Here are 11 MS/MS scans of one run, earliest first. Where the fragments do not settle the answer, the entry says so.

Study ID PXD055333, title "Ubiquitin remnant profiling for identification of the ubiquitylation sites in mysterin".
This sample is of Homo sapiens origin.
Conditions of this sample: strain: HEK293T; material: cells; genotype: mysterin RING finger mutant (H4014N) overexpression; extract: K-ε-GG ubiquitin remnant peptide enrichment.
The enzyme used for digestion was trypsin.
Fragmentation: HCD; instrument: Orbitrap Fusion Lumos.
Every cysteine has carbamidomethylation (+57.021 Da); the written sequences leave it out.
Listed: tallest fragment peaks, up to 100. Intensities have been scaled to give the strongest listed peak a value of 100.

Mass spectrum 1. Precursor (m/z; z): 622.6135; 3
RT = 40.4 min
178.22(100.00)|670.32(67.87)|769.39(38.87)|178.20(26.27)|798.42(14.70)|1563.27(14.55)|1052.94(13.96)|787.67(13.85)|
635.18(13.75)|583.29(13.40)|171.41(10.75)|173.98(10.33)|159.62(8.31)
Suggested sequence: HTENEEDK(+114.04)VSSSSFR
Match confidence: weak
Also possible: -
Explained peaks: 583.29 = y5 | 670.32 = y6 | 769.39 = y7

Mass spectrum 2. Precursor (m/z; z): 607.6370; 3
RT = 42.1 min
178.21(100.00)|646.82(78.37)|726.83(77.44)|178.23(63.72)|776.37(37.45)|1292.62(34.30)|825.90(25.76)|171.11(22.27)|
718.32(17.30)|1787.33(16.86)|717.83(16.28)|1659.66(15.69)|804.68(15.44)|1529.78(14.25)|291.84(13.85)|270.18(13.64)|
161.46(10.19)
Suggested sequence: AVVVCPK(+114.04)DEDYKQR
Match confidence: weak
Also possible: AVVVCPKDEDYK(+114.04)QR - very weak
Source protein: Heterogeneous nuclear ribonucleoprotein U (HNRNPU, Q00839)
Explained peaks, assuming the first: 1292.62 = y9 | 646.82 = y9++ | 726.83 = y10++ | 776.37 = y11++ | 825.90 = y12++ | 171.11 = b2 | 270.18 = b3 | 717.83 = y10-H2O++ | 718.32 = y10-NH3++

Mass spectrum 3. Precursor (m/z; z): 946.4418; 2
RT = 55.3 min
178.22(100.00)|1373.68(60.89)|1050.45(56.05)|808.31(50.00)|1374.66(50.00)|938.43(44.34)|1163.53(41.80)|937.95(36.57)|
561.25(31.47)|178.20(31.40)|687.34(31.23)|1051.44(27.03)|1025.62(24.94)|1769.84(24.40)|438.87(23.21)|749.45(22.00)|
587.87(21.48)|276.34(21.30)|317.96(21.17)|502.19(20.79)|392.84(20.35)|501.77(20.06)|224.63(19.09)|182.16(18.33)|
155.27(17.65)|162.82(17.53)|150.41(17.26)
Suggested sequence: QFENPIIK(+114.04)SCPECR
Match confidence: strong
Also possible: -
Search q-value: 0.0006; Source protein: E3 ubiquitin-protein ligase makorin-2 (MKRN2, Q9H000)
Explained peaks: 561.25 = y4 | 808.31 = y6 | 1050.45 = y7 | 1163.53 = y8 | 1373.68 = y10 | 687.34 = y10++ | 502.19 = b4-NH3 | 937.95 = precursor-NH3++

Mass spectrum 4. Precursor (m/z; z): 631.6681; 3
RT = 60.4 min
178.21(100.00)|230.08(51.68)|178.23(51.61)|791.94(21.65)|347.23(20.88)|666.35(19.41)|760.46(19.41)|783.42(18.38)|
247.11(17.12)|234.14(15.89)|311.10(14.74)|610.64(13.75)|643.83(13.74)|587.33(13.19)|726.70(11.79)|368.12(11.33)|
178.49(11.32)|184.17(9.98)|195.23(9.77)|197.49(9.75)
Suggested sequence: YM(+15.99)GPAGAK(+114.04)NLQSVVLSK
Match confidence: strong
Also possible: -
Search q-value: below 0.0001; Source protein: DNA mismatch repair protein Msh2 (MSH2, P43246)
Explained peaks: 234.14 = y2 | 347.23 = y3 | 760.46 = y7 | 791.94 = y15++ | 311.10 = b2 | 368.12 = b3 | 783.42 = y15-NH3++ | 247.11 = b2-CH4SO

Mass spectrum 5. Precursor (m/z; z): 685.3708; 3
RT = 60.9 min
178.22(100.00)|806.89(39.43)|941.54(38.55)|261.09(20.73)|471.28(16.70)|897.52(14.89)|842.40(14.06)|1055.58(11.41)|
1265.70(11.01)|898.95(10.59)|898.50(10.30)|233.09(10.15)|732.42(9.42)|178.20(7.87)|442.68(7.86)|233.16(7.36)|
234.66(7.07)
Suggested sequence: MEIATKDPLNPIK(+114.04)QDVK
Match confidence: moderate
Also possible: MEIATKDPLNPIKQDVK(+114.04) - very weak
Source protein: Inorganic pyrophosphatase (PPA1, Q15181)
Explained peaks, assuming the first: 941.54 = y7 | 471.28 = y7++ | 1055.58 = y8 | 897.52 = y15++ | 261.09 = b2 | 233.09 = a2

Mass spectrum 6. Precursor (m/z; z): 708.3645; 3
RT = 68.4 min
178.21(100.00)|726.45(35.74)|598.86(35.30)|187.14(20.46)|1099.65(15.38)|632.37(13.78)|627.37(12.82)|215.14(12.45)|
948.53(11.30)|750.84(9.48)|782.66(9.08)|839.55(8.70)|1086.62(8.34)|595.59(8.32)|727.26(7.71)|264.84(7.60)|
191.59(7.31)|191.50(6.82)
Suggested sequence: STCTINYSK(+114.04)DLPLAQGIK
Match confidence: weak
Also possible: -
Explained peaks: 726.45 = y7 | 839.55 = y8 | 598.86 = y10++

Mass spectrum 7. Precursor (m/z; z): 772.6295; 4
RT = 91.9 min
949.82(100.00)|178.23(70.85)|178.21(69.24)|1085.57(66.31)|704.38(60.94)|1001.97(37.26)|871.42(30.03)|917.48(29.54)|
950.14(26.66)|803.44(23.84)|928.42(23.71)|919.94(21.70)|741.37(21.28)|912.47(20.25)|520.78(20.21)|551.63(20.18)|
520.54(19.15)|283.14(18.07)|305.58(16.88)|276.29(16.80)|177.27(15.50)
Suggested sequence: GHNCPK(+114.04)PVLNFYEANFPANVMDVIAR
Match confidence: weak
Also possible: -
Explained peaks: 704.38 = y6 | 803.44 = y7 | 917.48 = y8 | 1085.57 = y10 | 871.42 = b14++ | 928.42 = b15++ | 1001.97 = b16++ | 919.94 = y16-H2O++ | 283.14 = internal PAN

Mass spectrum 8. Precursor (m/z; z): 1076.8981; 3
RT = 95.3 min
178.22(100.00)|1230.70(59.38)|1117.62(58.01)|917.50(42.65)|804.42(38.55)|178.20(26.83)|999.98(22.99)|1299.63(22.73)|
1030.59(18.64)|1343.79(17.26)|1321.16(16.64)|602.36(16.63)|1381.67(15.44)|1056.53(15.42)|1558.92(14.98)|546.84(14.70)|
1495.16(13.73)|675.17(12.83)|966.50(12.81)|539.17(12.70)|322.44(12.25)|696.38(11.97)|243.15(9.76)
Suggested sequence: LLNKPENCCGLK(+114.04)ESQILSLLSDIGSGIR
Match confidence: moderate
Also possible: LLNK(+114.04)PENCCGLKESQILSLLSDIGSGIR - very weak
Source protein: Inhibitor of nuclear factor kappa-B kinase subunit alpha (CHUK, O15111)
Explained peaks, assuming the first: 602.36 = y6 | 804.42 = y8 | 917.50 = y9 | 1030.59 = y10 | 1117.62 = y11 | 1230.70 = y12 | 1343.79 = y13 | 1299.63 = b11 | 999.98 = b16++ | 1056.53 = b17++ | 243.15 = internal NK

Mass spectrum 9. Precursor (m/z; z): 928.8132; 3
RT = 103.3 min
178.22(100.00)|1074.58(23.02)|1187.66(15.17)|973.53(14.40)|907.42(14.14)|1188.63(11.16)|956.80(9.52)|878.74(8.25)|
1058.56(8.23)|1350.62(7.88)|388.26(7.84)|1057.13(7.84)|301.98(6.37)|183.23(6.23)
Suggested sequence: YSGVNQSMLFDK(+114.04)LITNTAEAVLQK
Match confidence: weak
Also possible: -
Explained peaks: 388.26 = y3 | 973.53 = y9 | 1074.58 = y10 | 1187.66 = y11

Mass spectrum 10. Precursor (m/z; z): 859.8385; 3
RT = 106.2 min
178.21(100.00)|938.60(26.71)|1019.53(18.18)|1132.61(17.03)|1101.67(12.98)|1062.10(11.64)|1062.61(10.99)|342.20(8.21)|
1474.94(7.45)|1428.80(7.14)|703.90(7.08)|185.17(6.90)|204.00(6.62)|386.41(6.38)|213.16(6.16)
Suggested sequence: VIELPNIQK(+114.04)VEVYPVELLLVR
Match confidence: strong
Also possible: -
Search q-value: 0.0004; Source protein: Ubiquitin carboxyl-terminal hydrolase 11 (USP11, P51784)
Explained peaks: 938.60 = y8 | 1101.67 = y9 | 213.16 = b2 | 342.20 = b3 | 185.17 = a2

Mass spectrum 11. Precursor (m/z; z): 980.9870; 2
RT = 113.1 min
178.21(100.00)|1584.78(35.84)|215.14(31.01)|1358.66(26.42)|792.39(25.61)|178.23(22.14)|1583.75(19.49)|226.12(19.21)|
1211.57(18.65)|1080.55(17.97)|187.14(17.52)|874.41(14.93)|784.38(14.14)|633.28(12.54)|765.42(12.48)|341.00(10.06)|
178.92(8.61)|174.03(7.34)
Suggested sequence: TLYPQFMESVWWVFK
Match confidence: strong
Also possible: -
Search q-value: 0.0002; Source protein: Isoleucine--tRNA ligase, cytoplasmic (IARS1, P41252)
Explained peaks: 765.42 = y5 | 1080.55 = y8 | 1211.57 = y9 | 1358.66 = y10 | 1583.75 = y12 | 792.39 = y12++ | 215.14 = b2 | 187.14 = a2 | 226.12 = internal PQ